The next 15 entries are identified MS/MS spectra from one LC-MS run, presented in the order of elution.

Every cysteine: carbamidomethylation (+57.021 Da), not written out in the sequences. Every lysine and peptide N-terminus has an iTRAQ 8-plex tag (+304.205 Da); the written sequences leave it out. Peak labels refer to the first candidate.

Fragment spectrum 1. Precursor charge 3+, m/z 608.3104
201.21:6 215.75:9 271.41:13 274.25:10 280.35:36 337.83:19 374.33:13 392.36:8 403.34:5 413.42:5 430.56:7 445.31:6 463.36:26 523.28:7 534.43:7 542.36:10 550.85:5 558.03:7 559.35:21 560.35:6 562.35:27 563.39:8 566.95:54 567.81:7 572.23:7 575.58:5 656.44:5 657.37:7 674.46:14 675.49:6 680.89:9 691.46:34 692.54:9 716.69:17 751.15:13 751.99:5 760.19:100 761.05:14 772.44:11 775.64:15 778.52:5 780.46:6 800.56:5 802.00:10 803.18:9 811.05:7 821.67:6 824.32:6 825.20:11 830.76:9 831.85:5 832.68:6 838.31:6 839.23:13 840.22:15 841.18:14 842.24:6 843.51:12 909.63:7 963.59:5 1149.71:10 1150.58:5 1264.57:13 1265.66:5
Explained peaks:
m/z 274.25: y2+
m/z 215.75: y3++
m/z 559.35: y4+
m/z 280.35: y4++
m/z 674.46: y5+
m/z 337.83: y5++
m/z 523.28: y9++
m/z 566.95: y10++
m/z 680.89: y12++
m/z 716.69: y13++
m/z 392.36: b1+
m/z 463.36: b2+
m/z 562.35: b3+
m/z 691.46: b4+
m/z 778.52: b5+
m/z 963.59: b7+
m/z 1149.71: b9+
m/z 575.58: b9++
m/z 1264.57: b10+
m/z 775.64: b12++
m/z 825.20: b13++
m/z 413.42: y3-NH3+
m/z 542.36: y4-NH3+
m/z 656.44: y5-H2O+
m/z 657.37: y5-NH3+
m/z 772.44: y6-NH3+
m/z 445.31: b2-H2O+
m/z 534.43: a3+
m/z 560.35: y4+ iso1
m/z 563.39: b3+ iso1
m/z 675.49: y5+ iso1
m/z 692.54: b4+ iso1
m/z 1150.58: b9+ iso1
m/z 1265.66: b10+ iso1
Potential peptides:
  SAVESGQADDERVR (99%)
PTMs: only the fixed ones; Formula: C66[13C]7H123N24[15N]O29; Bonds covered: 11 of 13; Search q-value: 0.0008

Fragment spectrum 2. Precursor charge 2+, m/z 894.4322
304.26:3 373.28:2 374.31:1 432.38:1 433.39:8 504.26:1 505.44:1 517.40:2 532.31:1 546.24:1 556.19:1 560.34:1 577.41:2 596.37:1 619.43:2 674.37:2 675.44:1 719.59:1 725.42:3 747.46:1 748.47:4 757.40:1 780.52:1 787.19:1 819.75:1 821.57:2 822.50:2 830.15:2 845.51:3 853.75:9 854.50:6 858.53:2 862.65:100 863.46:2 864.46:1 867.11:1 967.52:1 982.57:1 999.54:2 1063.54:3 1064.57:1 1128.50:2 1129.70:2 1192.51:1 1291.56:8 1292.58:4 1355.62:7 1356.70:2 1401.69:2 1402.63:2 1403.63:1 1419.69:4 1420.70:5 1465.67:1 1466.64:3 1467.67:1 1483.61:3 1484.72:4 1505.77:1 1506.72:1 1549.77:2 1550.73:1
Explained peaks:
m/z 304.26: y2+
m/z 821.57: y6+
m/z 1063.54: y8+
m/z 725.42: b3+
m/z 1484.72: b9+
m/z 1466.64: b9-H2O+
m/z 433.39: b1+ or y3+
m/z 1064.57: y8+ iso1
Potential peptides:
  QYEQNM[Oxidation]QLEER (99%)
PTMs: oxidation on M6; Formula: C67[13C]7H118N21[15N]O27S; Bonds covered: 3 of 10; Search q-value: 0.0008

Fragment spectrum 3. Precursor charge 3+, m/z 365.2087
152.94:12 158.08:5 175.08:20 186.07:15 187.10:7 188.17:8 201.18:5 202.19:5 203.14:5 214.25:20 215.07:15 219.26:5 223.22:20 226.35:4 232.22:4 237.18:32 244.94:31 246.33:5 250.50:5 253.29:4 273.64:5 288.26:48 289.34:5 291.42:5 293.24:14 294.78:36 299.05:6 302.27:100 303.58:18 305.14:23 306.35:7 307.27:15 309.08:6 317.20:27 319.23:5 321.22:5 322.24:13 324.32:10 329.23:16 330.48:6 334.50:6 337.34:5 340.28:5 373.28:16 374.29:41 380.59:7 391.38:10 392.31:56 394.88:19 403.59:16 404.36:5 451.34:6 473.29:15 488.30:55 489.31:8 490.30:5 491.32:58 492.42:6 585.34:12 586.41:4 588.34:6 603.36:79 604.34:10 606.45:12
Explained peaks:
m/z 175.08: y1+
m/z 288.26: y2+
m/z 488.30: y4+
m/z 244.94: y4++
m/z 603.36: y5+
m/z 302.27: y5++
m/z 392.31: b1+
m/z 491.32: b2+
m/z 606.45: b3+
m/z 158.08: y1-NH3+
m/z 585.34: y5-H2O+
m/z 473.29: b2-H2O+
m/z 588.34: b3-H2O+
m/z 394.88: b5-H2O++
m/z 489.31: y4+ iso1
m/z 492.42: b2+ iso1
m/z 586.41: y5-H2O+ iso1
m/z 604.34: y5+ iso1
Potential peptides:
  SVDEALR (95%)
PTMs: only the fixed ones; Formula: C39[13C]7H80N13[15N]O16; Bonds covered: 5 of 6; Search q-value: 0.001

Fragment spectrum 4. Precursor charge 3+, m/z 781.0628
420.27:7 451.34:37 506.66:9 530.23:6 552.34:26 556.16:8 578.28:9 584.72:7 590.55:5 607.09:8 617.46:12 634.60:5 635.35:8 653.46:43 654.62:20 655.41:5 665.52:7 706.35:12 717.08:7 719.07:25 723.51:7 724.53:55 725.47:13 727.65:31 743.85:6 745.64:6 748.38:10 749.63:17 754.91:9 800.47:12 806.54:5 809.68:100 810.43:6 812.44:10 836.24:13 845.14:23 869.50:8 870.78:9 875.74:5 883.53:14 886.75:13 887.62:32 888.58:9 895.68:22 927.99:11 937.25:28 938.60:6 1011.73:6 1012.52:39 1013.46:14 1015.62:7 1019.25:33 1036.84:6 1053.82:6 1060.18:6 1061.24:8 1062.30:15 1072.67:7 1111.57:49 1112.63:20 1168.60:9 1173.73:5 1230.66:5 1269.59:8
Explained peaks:
m/z 451.34: y1+
m/z 552.34: y2+
m/z 653.46: y3+
m/z 724.53: y4+
m/z 887.62: y5+
m/z 1015.62: y6+
m/z 1072.67: y7+
m/z 1173.73: y8+
m/z 1230.66: y9+
m/z 665.52: y10++
m/z 420.27: b1+
m/z 812.44: b5+
m/z 883.53: b6+
m/z 1012.52: b7+
m/z 1111.57: b8+
m/z 1168.60: b9+
m/z 1269.59: b10+
m/z 635.35: b10++
m/z 727.65: b12++
m/z 809.68: b13++
m/z 845.14: b14++
m/z 895.68: b15++
m/z 869.50: y5-H2O+
m/z 719.07: b12-H2O++
m/z 800.47: b13-H2O++
m/z 654.62: y3+ iso1
m/z 725.47: y4+ iso1
m/z 888.58: y5+ iso1
m/z 1013.46: b7+ iso1
m/z 1112.63: b8+ iso1
Potential peptides:
  DSM[Oxidation]SAAEVGTGQYATTK (99%)
PTMs: oxidation on M3; Formula: C84[13C]14H161N25[15N]2O36S; Bonds covered: 13 of 16; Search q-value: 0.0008

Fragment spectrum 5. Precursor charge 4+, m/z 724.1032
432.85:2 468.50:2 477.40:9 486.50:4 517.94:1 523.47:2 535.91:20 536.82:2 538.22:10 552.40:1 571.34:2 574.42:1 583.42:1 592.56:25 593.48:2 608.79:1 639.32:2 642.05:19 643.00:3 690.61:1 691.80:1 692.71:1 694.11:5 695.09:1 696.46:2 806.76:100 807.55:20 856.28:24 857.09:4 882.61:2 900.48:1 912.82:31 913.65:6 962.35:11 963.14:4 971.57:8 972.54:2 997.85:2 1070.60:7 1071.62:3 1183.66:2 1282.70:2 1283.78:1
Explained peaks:
m/z 694.11: y12++
m/z 806.76: y14++
m/z 538.22: y14+++
m/z 856.28: y15++
m/z 571.34: y15+++
m/z 912.82: y16++
m/z 962.35: y17++
m/z 971.57: b7+
m/z 486.50: b7++
m/z 1070.60: b8+
m/z 535.91: b8++
m/z 592.56: b9++
m/z 1282.70: b10+
m/z 642.05: y17+++ or b10++
m/z 972.54: b7+ iso1
m/z 1071.62: b8+ iso1
m/z 1283.78: b10+ iso1
Potential peptides:
  SCSSSSAVIVPQPEDPDRANTSER (90%)
PTMs: only the fixed ones; Formula: C110[13C]7H193N36[15N]O46S; Bonds covered: 5 of 23; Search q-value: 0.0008

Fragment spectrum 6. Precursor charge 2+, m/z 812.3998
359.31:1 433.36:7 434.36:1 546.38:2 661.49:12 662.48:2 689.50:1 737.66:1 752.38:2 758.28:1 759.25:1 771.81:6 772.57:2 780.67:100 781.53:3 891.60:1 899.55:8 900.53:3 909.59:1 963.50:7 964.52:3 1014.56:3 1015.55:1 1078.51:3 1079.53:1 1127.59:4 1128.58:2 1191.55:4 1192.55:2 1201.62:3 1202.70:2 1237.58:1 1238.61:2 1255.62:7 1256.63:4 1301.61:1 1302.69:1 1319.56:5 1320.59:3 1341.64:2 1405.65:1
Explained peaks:
m/z 963.50: y7+
m/z 1078.51: y8+
m/z 1191.55: y9+
m/z 433.36: b1+
m/z 546.38: b2+
m/z 661.49: b3+
m/z 909.59: b5+
m/z 1201.62: b7+
m/z 780.67: a4+
m/z 434.36: b1+ iso1
m/z 662.48: b3+ iso1
m/z 964.52: y7+ iso1
m/z 1079.53: y8+ iso1
m/z 1192.55: y9+ iso1
m/z 1202.70: b7+ iso1
Potential peptides:
  QLDFTYEM[Oxidation]TR (90%)
PTMs: oxidation on M8; Formula: C64[13C]7H110N17[15N]O23S; Bonds covered: 5 of 9; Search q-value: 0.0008

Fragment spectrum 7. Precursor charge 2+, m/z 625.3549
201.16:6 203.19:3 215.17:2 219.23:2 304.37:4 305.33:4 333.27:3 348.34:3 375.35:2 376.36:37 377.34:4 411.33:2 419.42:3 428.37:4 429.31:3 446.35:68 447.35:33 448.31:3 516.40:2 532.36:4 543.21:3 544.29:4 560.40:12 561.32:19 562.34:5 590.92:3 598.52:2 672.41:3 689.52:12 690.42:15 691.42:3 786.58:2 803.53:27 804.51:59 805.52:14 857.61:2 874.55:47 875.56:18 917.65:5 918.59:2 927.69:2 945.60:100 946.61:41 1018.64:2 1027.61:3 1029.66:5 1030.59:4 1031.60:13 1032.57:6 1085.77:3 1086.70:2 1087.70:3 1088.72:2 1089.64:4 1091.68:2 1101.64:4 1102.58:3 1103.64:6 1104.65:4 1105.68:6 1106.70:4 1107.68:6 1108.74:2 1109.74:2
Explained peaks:
m/z 333.27: y3+
m/z 446.35: y4+
m/z 561.32: y5+
m/z 690.42: y6+
m/z 803.53: y7+
m/z 874.55: y8+
m/z 376.36: b1+
m/z 560.40: b3+
m/z 689.52: b4+
m/z 804.51: b5+
m/z 917.65: b6+
m/z 1018.64: b7+
m/z 428.37: y4-H2O+
m/z 544.29: y5-NH3+
m/z 672.41: y6-H2O+
m/z 348.34: a1+
m/z 419.42: a2+
m/z 532.36: a3+
m/z 377.34: b1+ iso1
m/z 562.34: y5+ iso1
m/z 691.42: y6+ iso1
m/z 805.52: b5+ iso1
m/z 875.56: y8+ iso1
m/z 918.59: b6+ iso1
Potential peptides:
  AALEDLTGR (99%)
PTMs: only the fixed ones; Formula: C46[13C]7H92N15[15N]O18; Bonds covered: 7 of 8; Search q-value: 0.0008

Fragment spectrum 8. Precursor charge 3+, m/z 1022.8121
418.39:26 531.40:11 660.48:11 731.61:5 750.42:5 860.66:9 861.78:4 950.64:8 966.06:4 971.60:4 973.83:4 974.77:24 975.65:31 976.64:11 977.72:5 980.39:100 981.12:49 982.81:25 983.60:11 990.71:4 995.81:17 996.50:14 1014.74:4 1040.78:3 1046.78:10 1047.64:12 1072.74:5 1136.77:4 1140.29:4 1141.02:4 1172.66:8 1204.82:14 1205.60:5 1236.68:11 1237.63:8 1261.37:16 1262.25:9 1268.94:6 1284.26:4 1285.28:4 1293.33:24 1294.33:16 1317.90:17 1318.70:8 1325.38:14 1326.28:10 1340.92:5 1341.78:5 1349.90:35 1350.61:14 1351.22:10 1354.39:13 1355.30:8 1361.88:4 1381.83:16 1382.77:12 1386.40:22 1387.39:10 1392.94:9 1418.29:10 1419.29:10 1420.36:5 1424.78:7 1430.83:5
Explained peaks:
m/z 1046.78: y17++
m/z 1325.38: y22++
m/z 418.39: b1+
m/z 531.40: b2+
m/z 660.48: b3+
m/z 731.61: b4+
m/z 860.66: b5+
m/z 975.65: b6+
m/z 1236.68: b8+
m/z 1350.61: b9+
m/z 1418.29: b21++
m/z 750.42: y6-NH3+
m/z 980.39: y16-H2O++
m/z 861.78: b5+ iso1
m/z 976.64: b6+ iso1
m/z 1237.63: b8+ iso1
Potential peptides:
  LIEAEDNM[Oxidation]NCQM[Oxidation]SNITVTYRDGR (90%)
PTMs: oxidation on M8 and oxidation on M12; Formula: C117[13C]7H204N37[15N]O46S3; Bonds covered: 9 of 22; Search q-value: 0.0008

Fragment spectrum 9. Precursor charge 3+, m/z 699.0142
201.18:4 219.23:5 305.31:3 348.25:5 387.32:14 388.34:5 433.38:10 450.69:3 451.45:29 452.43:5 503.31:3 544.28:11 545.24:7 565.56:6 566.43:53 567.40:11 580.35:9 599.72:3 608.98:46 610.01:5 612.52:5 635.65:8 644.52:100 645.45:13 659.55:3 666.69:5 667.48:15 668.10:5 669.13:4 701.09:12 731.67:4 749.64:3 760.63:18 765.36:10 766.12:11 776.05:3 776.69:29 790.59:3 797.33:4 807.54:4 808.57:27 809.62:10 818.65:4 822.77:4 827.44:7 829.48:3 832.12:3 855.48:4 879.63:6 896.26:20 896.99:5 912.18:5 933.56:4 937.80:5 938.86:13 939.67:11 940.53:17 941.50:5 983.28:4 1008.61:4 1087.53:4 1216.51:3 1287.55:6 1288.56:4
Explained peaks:
m/z 451.45: y1+
m/z 566.43: y2+
m/z 348.25: y3++
m/z 808.57: y4+
m/z 879.63: y5+
m/z 1008.61: y6+
m/z 832.12: y11++
m/z 433.38: b1+
m/z 580.35: b2+
m/z 667.48: b3+
m/z 827.44: b4+
m/z 940.53: b5+
m/z 1087.53: b6+
m/z 544.28: b6++
m/z 1216.51: b7+
m/z 608.98: b7++
m/z 1287.55: b8+
m/z 644.52: b8++
m/z 701.09: b9++
m/z 765.36: b10++
m/z 790.59: y4-H2O+
m/z 452.43: y1+ iso1
m/z 567.40: y2+ iso1
m/z 809.62: y4+ iso1
m/z 941.50: b5+ iso1
m/z 1288.56: b8+ iso1
Potential peptides:
  QM[Oxidation]SCLM[Oxidation]EALEDK (99%)
PTMs: oxidation on M2 and oxidation on M6; Formula: C72[13C]14H147N21[15N]2O30S3; Bonds covered: 11 of 11; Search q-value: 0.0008

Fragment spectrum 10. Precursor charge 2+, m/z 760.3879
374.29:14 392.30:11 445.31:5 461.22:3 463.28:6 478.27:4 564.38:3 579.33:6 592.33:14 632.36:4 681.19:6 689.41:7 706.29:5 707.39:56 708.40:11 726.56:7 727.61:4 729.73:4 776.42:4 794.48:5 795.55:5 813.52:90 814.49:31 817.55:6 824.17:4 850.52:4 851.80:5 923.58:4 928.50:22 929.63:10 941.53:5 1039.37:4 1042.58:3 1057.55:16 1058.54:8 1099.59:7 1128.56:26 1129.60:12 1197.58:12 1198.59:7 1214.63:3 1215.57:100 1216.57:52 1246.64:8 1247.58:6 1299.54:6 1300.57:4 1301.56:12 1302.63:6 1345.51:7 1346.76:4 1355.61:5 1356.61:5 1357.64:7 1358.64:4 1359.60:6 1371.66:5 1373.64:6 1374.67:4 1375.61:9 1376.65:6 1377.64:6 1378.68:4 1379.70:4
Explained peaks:
m/z 478.27: y4+
m/z 579.33: y5+
m/z 726.56: y6+
m/z 813.52: y7+
m/z 928.50: y8+
m/z 1057.55: y9+
m/z 1128.56: y10+
m/z 392.30: b1+
m/z 463.28: b2+
m/z 592.33: b3+
m/z 707.39: b4+
m/z 794.48: b5+
m/z 941.53: b6+
m/z 1042.58: b7+
m/z 1099.59: b8+
m/z 1246.64: b9+
m/z 461.22: y4-NH3+
m/z 795.55: y7-H2O+
m/z 445.31: b2-H2O+
m/z 689.41: b4-H2O+
m/z 776.42: b5-H2O+
m/z 923.58: b6-H2O+
m/z 564.38: a3+
m/z 727.61: y6+ iso1
m/z 814.49: y7+ iso1
m/z 929.63: y8+ iso1
m/z 1058.54: y9+ iso1
m/z 1129.60: y10+ iso1
m/z 1247.58: b9+ iso1
Potential peptides:
  SAEDSFTGFVR (99%)
PTMs: only the fixed ones; Formula: C60[13C]7H102N17[15N]O22; Bonds covered: 9 of 10; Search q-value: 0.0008

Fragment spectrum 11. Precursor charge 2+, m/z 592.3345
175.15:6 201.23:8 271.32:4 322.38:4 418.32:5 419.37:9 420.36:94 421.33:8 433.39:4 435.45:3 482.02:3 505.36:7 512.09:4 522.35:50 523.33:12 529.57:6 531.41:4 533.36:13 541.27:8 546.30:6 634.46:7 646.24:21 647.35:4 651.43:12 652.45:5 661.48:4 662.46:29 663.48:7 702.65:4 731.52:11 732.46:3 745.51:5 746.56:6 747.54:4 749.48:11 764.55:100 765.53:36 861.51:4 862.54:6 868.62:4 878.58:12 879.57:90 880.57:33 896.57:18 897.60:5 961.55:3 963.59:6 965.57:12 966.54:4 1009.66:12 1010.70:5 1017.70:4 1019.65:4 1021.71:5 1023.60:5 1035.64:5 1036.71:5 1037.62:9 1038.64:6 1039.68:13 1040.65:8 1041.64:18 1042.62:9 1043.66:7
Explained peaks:
m/z 175.15: y1+
m/z 435.45: y3+
m/z 522.35: y4+
m/z 651.43: y5+
m/z 764.55: y6+
m/z 420.36: b1+
m/z 533.36: b2+
m/z 662.46: b3+
m/z 749.48: b4+
m/z 896.57: b5+
m/z 1009.66: b6+
m/z 271.32: y2-NH3+
m/z 418.32: y3-NH3+
m/z 746.56: y6-H2O+
m/z 731.52: b4-H2O+
m/z 878.58: b5-H2O+
m/z 421.33: b1+ iso1
m/z 523.33: y4+ iso1
m/z 652.45: y5+ iso1
m/z 663.48: b3+ iso1
m/z 732.46: b4-H2O+ iso1
m/z 765.53: y6+ iso1
m/z 897.60: b5+ iso1
m/z 1010.70: b6+ iso1
Potential peptides:
  DLESFLR (99%)
PTMs: only the fixed ones; Formula: C46[13C]7H86N13[15N]O16; Bonds covered: 6 of 6; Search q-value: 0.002

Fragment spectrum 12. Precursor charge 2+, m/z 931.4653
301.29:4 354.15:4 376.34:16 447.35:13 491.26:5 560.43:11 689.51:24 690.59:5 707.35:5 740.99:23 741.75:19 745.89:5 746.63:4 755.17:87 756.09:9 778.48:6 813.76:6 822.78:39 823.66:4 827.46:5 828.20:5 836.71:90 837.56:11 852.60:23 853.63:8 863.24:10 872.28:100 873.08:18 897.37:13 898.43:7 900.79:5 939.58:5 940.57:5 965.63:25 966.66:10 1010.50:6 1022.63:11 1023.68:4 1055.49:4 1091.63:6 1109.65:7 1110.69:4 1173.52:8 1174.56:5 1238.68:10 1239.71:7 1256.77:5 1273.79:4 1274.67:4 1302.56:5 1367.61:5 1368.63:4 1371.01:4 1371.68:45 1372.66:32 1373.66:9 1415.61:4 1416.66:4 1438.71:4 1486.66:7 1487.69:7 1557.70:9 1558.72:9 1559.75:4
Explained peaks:
m/z 354.15: y3+
m/z 491.26: y4+
m/z 897.37: y8+
m/z 1010.50: y9+
m/z 1173.52: y10+
m/z 1302.56: y11+
m/z 1415.61: y12+
m/z 1486.66: y13+
m/z 376.34: b1+
m/z 447.35: b2+
m/z 560.43: b3+
m/z 689.51: b4+
m/z 852.60: b5+
m/z 965.63: b6+
m/z 1022.63: b7+
m/z 1109.65: b8+
m/z 1256.77: b9+
m/z 1371.68: b10+
m/z 755.17: b11++
m/z 836.71: b12++
m/z 872.28: b13++
m/z 1091.63: b8-H2O+
m/z 1238.68: b9-H2O+
m/z 863.24: b13-H2O++
m/z 690.59: b4+ iso1
m/z 853.63: b5+ iso1
m/z 898.43: y8+ iso1
m/z 966.66: b6+ iso1
m/z 1023.68: b7+ iso1
m/z 1110.69: b8+ iso1
m/z 1174.56: y10+ iso1
m/z 1372.66: b10+ iso1
m/z 1416.66: y12+ iso1
m/z 1487.69: y13+ iso1
Potential peptides:
  AALEYLGSFDHYAT (99%)
PTMs: only the fixed ones; Formula: C79[13C]7H124N19[15N]O26; Bonds covered: 13 of 13; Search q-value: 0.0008

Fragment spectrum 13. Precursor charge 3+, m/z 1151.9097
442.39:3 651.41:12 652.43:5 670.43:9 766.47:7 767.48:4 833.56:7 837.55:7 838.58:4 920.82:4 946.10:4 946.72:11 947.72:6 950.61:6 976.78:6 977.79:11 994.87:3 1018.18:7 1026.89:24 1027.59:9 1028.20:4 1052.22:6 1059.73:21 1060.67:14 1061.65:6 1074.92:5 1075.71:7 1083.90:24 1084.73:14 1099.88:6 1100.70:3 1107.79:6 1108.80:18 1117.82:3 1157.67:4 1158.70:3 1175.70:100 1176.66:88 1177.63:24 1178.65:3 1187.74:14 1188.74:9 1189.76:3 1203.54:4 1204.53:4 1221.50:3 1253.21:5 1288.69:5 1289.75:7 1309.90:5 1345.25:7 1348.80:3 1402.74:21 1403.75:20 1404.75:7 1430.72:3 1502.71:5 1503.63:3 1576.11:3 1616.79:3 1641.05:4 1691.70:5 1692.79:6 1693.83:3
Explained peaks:
m/z 651.41: y5+
m/z 766.47: y6+
m/z 837.55: y7+
m/z 950.61: y8+
m/z 1175.70: y10+
m/z 1288.69: y11+
m/z 442.39: b1+
m/z 670.43: b3+
m/z 833.56: b4+
m/z 1059.73: b6+
m/z 1187.74: b7+
m/z 1026.89: b14++
m/z 1083.90: b15++
m/z 1576.11: b24++
m/z 1157.67: y10-H2O+
m/z 946.72: y16++ or b5+
m/z 767.48: y6+ iso1
m/z 838.58: y7+ iso1
m/z 1176.66: y10+ iso1
Potential peptides:
  HLDYLIQCTNEM[Oxidation]NVNIPQLADSLFER (99%)
PTMs: oxidation on M12; Formula: C143[13C]7H237N40[15N]O48S2; Bonds covered: 13 of 25; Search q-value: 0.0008

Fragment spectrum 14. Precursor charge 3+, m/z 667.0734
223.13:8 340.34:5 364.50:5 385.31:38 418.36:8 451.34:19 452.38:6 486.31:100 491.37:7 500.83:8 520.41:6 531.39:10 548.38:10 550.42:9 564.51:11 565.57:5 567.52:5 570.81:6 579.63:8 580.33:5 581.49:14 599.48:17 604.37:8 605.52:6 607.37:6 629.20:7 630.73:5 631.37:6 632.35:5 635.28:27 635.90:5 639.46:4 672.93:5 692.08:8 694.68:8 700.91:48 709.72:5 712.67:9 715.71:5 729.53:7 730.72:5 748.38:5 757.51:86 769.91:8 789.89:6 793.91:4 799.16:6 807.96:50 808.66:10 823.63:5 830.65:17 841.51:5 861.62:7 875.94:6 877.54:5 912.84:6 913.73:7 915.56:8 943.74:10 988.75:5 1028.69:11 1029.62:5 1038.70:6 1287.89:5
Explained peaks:
m/z 385.31: y3+
m/z 486.31: y4+
m/z 599.48: y5+
m/z 712.67: y6+
m/z 841.51: y7+
m/z 418.36: b1+
m/z 531.39: b2+
m/z 715.71: b4+
m/z 830.65: b5+
m/z 943.74: b6+
m/z 1287.89: b10+
m/z 700.91: b11++
m/z 757.51: b12++
m/z 807.96: b13++
m/z 581.49: y5-H2O+
m/z 823.63: y7-H2O+
m/z 1038.70: y10-H2O+
Potential peptides:
  LLLADLGGTELLTPLR (99%)
PTMs: only the fixed ones; Formula: C84[13C]7H159N22[15N]O26; Bonds covered: 10 of 15; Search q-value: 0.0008

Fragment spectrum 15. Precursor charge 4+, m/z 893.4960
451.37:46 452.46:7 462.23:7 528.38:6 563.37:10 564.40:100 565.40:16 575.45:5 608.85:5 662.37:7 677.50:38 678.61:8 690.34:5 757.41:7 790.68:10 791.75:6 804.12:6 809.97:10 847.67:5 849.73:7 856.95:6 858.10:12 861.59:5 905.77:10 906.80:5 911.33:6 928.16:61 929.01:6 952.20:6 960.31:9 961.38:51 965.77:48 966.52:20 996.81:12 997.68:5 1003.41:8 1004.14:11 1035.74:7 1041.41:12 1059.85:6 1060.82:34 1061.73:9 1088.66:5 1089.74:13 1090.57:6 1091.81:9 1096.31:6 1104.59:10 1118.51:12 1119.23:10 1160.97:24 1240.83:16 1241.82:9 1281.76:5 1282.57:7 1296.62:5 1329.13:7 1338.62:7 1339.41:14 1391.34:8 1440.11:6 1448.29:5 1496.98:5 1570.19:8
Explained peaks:
m/z 451.37: y1+
m/z 564.40: y2+
m/z 677.50: y3+
m/z 790.68: y4+
m/z 905.77: y5+
m/z 1088.66: b7+
m/z 961.38: b12++
m/z 996.81: b13++
m/z 1060.82: b14++
m/z 1104.59: b15++
m/z 1160.97: b16++
m/z 1240.83: b17++
m/z 1391.34: b20++
m/z 952.20: b12-H2O++
m/z 1091.81: y7+ or y14++
m/z 452.46: y1+ iso1
m/z 565.40: y2+ iso1
m/z 678.61: y3+ iso1
m/z 791.75: y4+ iso1
m/z 906.80: y5+ iso1
Potential peptides:
  AFAFVTFADDKVAQSLCGEDLIIK (99%)
PTMs: only the fixed ones; Formula: C142[13C]21H260N37[15N]3O46S; Bonds covered: 12 of 23; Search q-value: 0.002

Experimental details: Taxon: Rattus rattus. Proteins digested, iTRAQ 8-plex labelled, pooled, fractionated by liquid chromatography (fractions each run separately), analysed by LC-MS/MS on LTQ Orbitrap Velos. Recorded for this sample: material: INS-1E insulinoma cells; strain: INS-1E. Protein digestion was performed with trypsin. MS instrument: LTQ Orbitrap Velos | fragmentation: CID. Fragment tolerance: 0.5 m/z.